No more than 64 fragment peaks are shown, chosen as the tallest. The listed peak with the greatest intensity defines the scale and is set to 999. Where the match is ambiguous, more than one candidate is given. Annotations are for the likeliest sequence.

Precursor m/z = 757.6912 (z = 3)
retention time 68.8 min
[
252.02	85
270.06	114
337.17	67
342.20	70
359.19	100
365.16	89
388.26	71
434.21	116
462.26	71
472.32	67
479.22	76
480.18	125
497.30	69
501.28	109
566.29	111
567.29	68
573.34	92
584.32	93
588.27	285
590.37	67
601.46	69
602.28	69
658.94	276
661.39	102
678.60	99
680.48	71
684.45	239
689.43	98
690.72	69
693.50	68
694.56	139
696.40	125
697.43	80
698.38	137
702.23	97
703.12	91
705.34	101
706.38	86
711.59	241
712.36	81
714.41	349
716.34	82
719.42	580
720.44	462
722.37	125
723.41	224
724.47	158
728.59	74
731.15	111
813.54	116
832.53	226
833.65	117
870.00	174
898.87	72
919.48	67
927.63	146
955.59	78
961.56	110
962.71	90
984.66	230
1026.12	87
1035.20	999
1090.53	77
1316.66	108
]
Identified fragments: nothing assigned
Call: not identified
Neutral mass: 2270.052 Da

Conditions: Organisms in this study: Mus musculus and Rattus norvegicus. Experimental condition: material: brain membrane fraction; genotype: HA-NLGN1 knock-in; treatment: affinity purification with anti-HA-NLGN1; method: Orbitrap Elite, CID top10. The peptides come from proteins digested with trypsin. Expect fragment mass errors of up to 0.5 m/z.